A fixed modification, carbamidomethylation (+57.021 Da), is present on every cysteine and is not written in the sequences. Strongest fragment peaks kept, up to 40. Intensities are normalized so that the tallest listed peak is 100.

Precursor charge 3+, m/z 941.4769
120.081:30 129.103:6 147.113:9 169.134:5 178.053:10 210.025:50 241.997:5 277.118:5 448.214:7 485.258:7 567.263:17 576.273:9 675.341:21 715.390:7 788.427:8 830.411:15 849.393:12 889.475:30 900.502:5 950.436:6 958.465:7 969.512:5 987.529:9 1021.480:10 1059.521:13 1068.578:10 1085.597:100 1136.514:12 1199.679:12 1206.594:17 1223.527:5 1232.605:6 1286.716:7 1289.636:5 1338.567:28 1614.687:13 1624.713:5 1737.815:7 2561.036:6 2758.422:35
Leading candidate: RAIIGSSSQSVLSSCGM(+15.99)PVTIVQSEGR 90%
Modified residues: oxidation on M17
Calculated mass: 2821.4062 Da
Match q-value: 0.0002
Measured neutral mass: 2821.409 Da
Assigned peaks: 448.214 y4, 485.258 b10-H2O²⁺, 576.273 y5, 675.341 y6, 788.427 y7, 889.475 y8, 900.502 b9, 958.465 b19-H2O²⁺, 969.512 b10-H2O, 987.529 b10, 1068.578 b11-H2O, 1085.597 y10, 1199.679 b12, 1232.605 y24-H2O²⁺, 1286.716 b13, 1289.636 y12, 1737.815 b17

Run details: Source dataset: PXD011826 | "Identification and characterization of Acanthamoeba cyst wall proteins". Sample source (organism): Acanthamoeba castellanii str. Neff. Proteomic identification of cyst wall proteins of Acanthamoeba castellanii from purified mature cyst walls. Biological replicates were digested in solution or in gel with trypsin or chymotrypsin and analysed by LC-MS/MS to identify lectin families. Experimental condition: strain: Neff; material: purified mature cyst walls. The protease here was trypsin.